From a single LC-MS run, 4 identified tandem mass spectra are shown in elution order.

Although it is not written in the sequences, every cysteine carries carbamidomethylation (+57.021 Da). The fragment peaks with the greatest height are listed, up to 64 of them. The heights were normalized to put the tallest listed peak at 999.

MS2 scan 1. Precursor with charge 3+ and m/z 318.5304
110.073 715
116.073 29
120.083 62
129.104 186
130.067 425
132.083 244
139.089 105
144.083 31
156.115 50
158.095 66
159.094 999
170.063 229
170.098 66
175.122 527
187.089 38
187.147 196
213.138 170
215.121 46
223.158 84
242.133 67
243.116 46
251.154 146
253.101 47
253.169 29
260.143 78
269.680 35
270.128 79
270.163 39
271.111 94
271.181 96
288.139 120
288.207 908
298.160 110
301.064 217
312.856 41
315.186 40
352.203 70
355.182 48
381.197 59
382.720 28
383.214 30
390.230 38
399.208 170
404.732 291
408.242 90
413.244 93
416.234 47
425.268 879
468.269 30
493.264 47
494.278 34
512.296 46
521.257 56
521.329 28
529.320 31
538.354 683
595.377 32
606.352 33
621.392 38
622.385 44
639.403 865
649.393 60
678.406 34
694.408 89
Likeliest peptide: KWTLHLR
How sure: 99%
Bonds covered: 6 of 6
Residues whose order the peaks leave open: none
Annotation: 159.094 (imm W), 288.207 (y2), 425.268 (y3), 639.403 (y5), 110.073 (imm H), 538.354 (y4), 175.122 (y1), 404.732 (y6-NH3^2), 213.138 (y3^2), 399.208 (b3-NH3), 251.154 (int. LH), 288.139 (int. WT), 298.160 (b2-NH3), 271.181 (y2-NH3), 413.244 (y6^2), 408.242 (y3-NH3), 223.158 (int. LH-CO), 270.128 (int. WT-H2O), 260.143 (int. WT-CO), 352.203 (int. TLH), 158.095 (b2^2), 416.234 (b3), 512.296 (b4-NH3), 312.856 (precursor-NH3^3), 315.186 (b2), 621.392 (y5-H2O), 269.680 (y4^2), 529.320 (b4), 521.329 (y4-NH3)

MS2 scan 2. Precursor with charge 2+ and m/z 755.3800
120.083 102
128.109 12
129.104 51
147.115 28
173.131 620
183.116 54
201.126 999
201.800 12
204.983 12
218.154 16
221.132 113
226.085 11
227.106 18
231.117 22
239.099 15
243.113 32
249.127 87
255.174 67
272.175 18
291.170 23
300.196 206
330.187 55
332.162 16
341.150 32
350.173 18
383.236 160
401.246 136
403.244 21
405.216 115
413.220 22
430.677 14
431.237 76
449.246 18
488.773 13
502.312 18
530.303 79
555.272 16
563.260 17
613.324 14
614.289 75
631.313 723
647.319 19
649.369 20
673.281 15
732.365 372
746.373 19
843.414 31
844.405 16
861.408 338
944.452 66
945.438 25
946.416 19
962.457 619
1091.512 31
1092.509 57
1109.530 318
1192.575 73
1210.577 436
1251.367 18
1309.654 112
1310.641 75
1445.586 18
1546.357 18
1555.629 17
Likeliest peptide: SLVTFTETPENGSK
How sure: 99%
Bonds covered: 10 of 13
Residues whose order the peaks leave open: S1-L2, P9-E10, G12-S13
Annotation: 201.126 (b2), 631.313 (y6), 173.131 (a2), 962.457 (y9), 1210.577 (y11), 732.365 (y7), 861.408 (y8), 1109.530 (y10), 300.196 (b3), 383.236 (b4-H2O), 401.246 (b4), 405.216 (y4), 221.132 (int. TF-CO), 1309.654 (y12), 120.083 (imm F), 249.127 (int. TF), 530.303 (b5-H2O), 614.289 (y6-NH3), 1192.575 (y11-H2O), 944.452 (y9-H2O), 1092.509 (y10-NH3), 183.116 (b2-H2O), 129.104 (y1-H2O), 341.150 (int. PEN), 1091.512 (y10-H2O), 147.115 (y1), 945.438 (y9-NH3), 291.170 (y3), 231.117 (int. TF-H2O), 649.369 (b6), 449.246 (int. VTFT), 350.173 (int. TFT), 227.106 (int. PE), 555.272 (y10^2)

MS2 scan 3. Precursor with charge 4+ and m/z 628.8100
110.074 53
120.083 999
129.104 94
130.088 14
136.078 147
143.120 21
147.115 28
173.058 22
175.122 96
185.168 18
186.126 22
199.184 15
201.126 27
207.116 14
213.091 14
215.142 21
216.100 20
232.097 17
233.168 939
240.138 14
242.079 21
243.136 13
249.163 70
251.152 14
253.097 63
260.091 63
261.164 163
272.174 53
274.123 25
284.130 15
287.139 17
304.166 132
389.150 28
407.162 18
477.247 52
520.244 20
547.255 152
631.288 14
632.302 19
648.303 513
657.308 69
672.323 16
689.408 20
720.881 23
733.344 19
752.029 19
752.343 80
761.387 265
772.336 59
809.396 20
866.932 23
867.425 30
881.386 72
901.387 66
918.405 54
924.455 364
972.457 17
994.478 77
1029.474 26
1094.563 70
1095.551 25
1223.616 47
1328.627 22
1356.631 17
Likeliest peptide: FIDGSFLHDEKEGIYITNEER
How sure: 90%
Bonds covered: 10 of 20
Residues whose order the peaks leave open: F1-I2, D3-S5, F6-K11, G13-I14, N18-E19
Annotation: 120.083 (imm F), 233.168 (a2), 648.303 (y5), 924.455 (y7), 761.387 (y6), 261.164 (b2), 547.255 (y4), 136.078 (imm Y), 304.166 (y2), 175.122 (y1), 1094.563 (y9), 260.091 (int. DGS), 253.097 (int. HD), 110.074 (imm H), 1223.616 (y10), 867.425 (b15-H2O^2), 173.058 (int. DG), 215.142 (int. IT), 242.079 (int. DGS-H2O), 520.244 (b5), 216.100 (int. TN), 407.162 (int. DGSF), 287.139 (y2-NH3), 251.152 (int. LH)

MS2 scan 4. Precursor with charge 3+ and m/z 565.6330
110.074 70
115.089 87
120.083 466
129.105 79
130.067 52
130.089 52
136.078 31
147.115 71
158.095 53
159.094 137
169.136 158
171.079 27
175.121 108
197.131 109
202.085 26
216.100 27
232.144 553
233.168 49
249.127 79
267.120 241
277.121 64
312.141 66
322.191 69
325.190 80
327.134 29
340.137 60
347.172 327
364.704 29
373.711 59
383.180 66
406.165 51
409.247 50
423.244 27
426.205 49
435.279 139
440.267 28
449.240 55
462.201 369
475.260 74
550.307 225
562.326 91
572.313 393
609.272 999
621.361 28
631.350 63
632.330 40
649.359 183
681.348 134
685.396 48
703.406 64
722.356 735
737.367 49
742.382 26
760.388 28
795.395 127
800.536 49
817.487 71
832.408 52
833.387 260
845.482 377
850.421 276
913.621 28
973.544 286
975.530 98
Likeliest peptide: [Acetyl]-RLHLSPVQIFDDGR
How sure: 90%
Bonds covered: 7 of 13
Residues whose order the peaks leave open: R1-V7
Annotation: 609.272 (y5), 722.356 (y6), 232.144 (y2), 120.083 (imm F), 462.201 (y4), 347.172 (y3), 850.421 (y7), 833.387 (y7-NH3), 169.136 (int. PV-CO), 197.131 (int. PV), 175.121 (y1), 325.190 (int. PVQ), 110.074 (imm H), 158.095 (y1-NH3), 832.408 (y7-H2O)

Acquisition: The analysed material came from Homo sapiens. Fragmentation mode: HCD.